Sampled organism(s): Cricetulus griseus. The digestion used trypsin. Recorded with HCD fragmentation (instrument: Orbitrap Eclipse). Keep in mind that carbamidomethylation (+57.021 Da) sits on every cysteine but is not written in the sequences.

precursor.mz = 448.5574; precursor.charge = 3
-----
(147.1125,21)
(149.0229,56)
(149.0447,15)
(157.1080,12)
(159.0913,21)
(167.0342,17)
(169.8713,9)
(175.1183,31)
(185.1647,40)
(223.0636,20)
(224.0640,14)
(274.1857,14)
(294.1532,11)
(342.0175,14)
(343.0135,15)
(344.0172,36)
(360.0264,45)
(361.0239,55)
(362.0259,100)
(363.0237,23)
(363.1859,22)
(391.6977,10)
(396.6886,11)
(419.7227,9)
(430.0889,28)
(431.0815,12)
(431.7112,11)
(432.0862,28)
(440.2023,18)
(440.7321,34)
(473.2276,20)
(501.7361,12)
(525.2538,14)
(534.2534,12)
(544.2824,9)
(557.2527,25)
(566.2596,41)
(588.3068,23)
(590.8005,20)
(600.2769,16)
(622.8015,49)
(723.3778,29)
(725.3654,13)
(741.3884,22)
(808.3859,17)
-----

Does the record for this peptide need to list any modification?
Yes, specifically oxidation on M11.

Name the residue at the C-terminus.
K (lysine).

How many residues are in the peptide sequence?
Number of residues: 12.

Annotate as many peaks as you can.
147.1125: y1 +K, 294.1532: y2 +M(ox), 808.3859: y7, 473.2276: y8(2+) +H, 501.7361: y9(2+) +G, 566.2596: y10(2+) +E, 622.8015: y11(2+) +L, 557.2527: y10-18(2+), 590.8005: y11-64(2+), 185.1647: a2

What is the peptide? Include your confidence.
1) VLEGHAEKDAM(ox)K	0.99

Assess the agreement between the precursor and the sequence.
Against the calculated m/z of 448.5590, the error is -3.5 ppm.